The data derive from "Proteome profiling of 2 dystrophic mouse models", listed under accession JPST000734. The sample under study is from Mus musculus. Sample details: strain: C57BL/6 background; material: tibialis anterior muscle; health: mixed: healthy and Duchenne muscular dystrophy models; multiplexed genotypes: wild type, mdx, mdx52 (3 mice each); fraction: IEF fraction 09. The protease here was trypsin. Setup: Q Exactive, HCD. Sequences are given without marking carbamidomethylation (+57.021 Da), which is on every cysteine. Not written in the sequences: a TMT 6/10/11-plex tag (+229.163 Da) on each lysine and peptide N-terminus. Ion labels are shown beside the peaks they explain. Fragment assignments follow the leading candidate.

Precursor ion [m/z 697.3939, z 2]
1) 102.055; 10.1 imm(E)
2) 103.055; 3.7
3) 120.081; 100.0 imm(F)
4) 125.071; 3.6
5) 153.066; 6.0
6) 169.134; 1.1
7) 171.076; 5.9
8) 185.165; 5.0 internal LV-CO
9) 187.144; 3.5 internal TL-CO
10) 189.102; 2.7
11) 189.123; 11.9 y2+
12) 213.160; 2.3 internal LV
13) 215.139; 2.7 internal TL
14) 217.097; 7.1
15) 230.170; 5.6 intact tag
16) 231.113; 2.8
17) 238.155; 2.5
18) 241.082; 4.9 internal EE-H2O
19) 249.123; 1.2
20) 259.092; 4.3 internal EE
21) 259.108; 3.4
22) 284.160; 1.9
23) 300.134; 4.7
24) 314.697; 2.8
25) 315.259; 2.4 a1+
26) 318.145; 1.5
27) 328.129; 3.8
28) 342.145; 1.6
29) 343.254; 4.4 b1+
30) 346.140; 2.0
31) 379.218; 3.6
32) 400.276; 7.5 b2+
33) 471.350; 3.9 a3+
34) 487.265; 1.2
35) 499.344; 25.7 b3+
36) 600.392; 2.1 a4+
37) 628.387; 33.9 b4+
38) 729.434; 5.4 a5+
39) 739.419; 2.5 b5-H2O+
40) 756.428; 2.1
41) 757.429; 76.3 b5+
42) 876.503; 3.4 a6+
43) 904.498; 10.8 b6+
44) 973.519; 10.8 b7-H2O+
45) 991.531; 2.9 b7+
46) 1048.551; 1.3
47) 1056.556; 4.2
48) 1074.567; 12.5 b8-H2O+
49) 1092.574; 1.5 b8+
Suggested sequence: IGVEEFSTLVA
Confidence: 0.99
Modified residues: only the fixed ones; Chemical formula: C61[13C]4H105N12[15N]O20; Explained intensity: 83%; Specificity: one end was not made by the enzyme; Residues the ladder does not order: V10-A11